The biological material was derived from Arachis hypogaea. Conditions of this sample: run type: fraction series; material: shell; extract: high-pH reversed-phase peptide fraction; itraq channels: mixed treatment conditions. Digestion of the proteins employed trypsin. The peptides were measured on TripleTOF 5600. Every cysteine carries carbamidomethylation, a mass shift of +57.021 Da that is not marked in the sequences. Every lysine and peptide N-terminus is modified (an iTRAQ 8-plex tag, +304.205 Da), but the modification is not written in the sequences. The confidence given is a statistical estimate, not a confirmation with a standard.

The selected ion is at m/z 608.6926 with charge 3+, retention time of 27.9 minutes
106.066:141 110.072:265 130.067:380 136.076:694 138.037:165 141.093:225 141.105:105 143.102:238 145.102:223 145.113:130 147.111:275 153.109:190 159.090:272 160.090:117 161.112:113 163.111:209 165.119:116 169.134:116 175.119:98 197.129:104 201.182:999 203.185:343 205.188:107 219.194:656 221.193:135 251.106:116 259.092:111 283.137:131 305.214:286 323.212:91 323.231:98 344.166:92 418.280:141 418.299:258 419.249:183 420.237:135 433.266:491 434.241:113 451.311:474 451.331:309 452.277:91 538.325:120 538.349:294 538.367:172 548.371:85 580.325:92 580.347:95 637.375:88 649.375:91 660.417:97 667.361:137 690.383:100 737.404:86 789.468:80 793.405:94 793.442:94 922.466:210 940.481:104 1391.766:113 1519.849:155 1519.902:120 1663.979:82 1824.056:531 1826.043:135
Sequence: LLEELERGEK 90%
Elemental formula: C66[13C]14H138N20[15N]2O25
Calculated monoisotopic mass: 1823.0614 Da
Precursor error: -3.0 ppm
Explained intensity: 13%
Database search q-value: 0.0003
Precursor neutral mass: 1823.056 Da
Fragment assignments:
1824.056: p
451.311: y1
418.299: b1
660.417: b3
580.347: y2
637.375: y3
789.468: b4